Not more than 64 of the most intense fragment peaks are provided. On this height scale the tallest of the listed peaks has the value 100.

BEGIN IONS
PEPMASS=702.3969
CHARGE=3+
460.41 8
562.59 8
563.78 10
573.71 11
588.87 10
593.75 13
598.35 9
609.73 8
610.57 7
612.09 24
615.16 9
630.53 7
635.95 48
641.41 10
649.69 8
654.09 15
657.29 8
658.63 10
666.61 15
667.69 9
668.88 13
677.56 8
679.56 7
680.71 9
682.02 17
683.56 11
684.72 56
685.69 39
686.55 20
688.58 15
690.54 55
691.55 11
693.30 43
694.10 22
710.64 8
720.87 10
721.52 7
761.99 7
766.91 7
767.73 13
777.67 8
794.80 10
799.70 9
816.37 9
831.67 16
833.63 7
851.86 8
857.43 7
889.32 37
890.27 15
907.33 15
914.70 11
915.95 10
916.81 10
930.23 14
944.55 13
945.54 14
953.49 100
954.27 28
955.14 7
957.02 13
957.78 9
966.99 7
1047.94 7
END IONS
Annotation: 460.41 is y4+, 799.70 is y7+ +LLL, 831.67 is y14++, 889.32 is y15++ +D, 953.49 is y16++ +Q, 635.95 is y16+++, 654.09 is b11++, 710.64 is b12++ +L
Candidate sequences:
* SLQDEYALKEELLLTVLK, probability 99%
Modifications: none; Calculated mass: 2104.1667 Da; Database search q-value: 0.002; Neutral mass: 2104.169 Da

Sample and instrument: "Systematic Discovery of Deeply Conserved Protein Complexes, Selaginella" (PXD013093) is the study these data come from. Sample source (organism): Selaginella moellendorffii. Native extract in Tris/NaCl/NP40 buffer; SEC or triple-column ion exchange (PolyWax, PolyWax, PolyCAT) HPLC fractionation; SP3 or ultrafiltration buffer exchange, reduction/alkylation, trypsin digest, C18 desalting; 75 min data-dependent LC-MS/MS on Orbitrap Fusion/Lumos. The sample: run type: fraction series; material: green tissue; extract: native protein extract, size exclusion chromatography; fraction: SEC fraction 05. Cleaved with trypsin. Instrument = Orbitrap Fusion Lumos. Fragment masses are of low resolution, good to about 0.5 m/z.